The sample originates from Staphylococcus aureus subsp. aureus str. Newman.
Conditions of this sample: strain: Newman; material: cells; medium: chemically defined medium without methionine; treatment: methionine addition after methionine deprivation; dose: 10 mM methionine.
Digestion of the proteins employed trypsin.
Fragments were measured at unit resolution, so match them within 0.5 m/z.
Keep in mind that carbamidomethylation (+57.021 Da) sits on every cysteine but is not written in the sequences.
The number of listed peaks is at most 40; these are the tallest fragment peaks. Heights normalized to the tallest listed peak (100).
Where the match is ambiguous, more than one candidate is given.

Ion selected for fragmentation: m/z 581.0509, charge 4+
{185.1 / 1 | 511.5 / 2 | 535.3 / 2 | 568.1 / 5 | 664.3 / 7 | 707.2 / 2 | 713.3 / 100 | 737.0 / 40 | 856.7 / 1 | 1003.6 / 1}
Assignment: IAFSCVEK[Label:13C(6)15N(2)]EDIPHVFDSIAK[Label:13C(6)15N(2)]
ID confidence: 85%
Modified residues: a heavy SILAC label on K8 and a heavy SILAC label on K20; Chemical formula: C92[13C]12H161N21[15N]4O32S; Calculated monoisotopic mass: 2320.1744 Da; Explained intensity: 97%; Bonds covered: 4 of 19; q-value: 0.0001; Protein's organism: Staphylococcus aureus; Order taken from the database: S4-D10, I11-K20
What each peak is:
| m/z | ion |
|---|---|
| 568.1 | y10²⁺ |
| 664.3 | y17³⁺ |
| 713.3 | y18³⁺ +F |
| 737.0 | y19³⁺ +A |
| 185.1 | b2 +IA |
| 707.2 | y18-H2O³⁺ |